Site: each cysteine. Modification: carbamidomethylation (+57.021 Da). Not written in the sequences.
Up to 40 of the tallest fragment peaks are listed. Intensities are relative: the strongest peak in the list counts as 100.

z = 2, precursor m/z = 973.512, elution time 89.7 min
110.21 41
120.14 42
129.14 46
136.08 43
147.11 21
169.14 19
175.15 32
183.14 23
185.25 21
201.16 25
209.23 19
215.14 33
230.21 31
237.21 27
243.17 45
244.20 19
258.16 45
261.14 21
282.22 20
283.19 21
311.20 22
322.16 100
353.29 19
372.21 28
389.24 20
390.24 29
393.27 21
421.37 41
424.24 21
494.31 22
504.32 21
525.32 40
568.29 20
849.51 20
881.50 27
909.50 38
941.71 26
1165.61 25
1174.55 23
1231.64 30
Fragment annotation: 175.15 is y1, 494.31 is y4, 1174.55 is y10, 1231.64 is y11, 881.50 is y15^2+, 185.25 is b2, 421.37 is b4, 568.29 is b5, 393.27 is a4, 322.16 is y2 or b3, 110.21 is immonium H, 120.14 is immonium F
Proposed peptides:
- LAHVM(ox)FGPEIIEVATFR	very strong
Modifications: oxidation on M5; Monoisotopic mass: 1945.0132 Da; Explained intensity: 35%; Bond coverage: 7 of 16; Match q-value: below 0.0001; Observed mass: 1945.009 Da; Order taken from the database: L1-A2, H3-V4, P8-V13, A14-F16

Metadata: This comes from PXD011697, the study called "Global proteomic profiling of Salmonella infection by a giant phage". Sample species: Salmonella phage SPN3US. Sample conditions: material: cells; medium: M9CA medium with glucose. Peptides were produced with trypsin as the protease. Measurements were performed with Orbitrap Fusion Lumos as the instrument. Expect fragment mass errors of up to 0.5 m/z.